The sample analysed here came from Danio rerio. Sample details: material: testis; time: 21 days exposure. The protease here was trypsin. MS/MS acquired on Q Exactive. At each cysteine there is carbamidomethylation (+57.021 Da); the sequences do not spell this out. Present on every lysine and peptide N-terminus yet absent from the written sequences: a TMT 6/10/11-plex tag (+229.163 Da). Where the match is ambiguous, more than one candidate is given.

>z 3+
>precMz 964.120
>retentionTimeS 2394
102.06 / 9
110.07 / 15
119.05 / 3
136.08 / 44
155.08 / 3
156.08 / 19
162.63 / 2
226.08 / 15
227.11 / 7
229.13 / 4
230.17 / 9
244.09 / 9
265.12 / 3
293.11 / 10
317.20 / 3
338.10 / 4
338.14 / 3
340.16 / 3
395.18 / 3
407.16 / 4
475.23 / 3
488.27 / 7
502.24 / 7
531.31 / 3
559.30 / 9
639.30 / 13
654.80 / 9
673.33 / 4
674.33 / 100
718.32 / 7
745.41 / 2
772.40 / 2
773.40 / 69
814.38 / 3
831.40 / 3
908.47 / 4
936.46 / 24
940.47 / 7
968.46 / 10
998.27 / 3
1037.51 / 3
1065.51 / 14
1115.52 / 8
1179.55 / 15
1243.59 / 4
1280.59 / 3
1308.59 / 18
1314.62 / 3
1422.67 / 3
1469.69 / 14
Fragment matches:
156.08  y1
227.11  y2
502.24  y4
639.30  y5
1469.69  y13
317.20  b1
488.27  b3
559.30  b4
674.33  b5
773.40  b6
936.46  b7
1065.51  b8
1179.55  b9
1308.59  b10
338.14  y3-NH3
531.31  a4
745.41  a6
908.47  a7
1037.51  a8
1280.59  a10
155.08  int. PG
226.08  int. EN-H2O
244.09  int. EN
265.12  int. YT
293.11  int. YE
340.16  int. PGGQ
407.16  int. YEN
102.06  Imm-E
110.07  Imm-H
136.08  Imm-Y
230.17  intact tag
Proposed peptide: SGNADVYENEIPGGQYTNLHFQAH
How sure: confident, 99%
Mods: only the fixed ones
Calculated monoisotopic mass: 2889.3521 Da
Bond coverage: 14 of 23
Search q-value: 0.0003
Neutral mass: 2889.338 Da
Residues whose order the peaks leave open: G2-N3, P12-L19, F21-Q22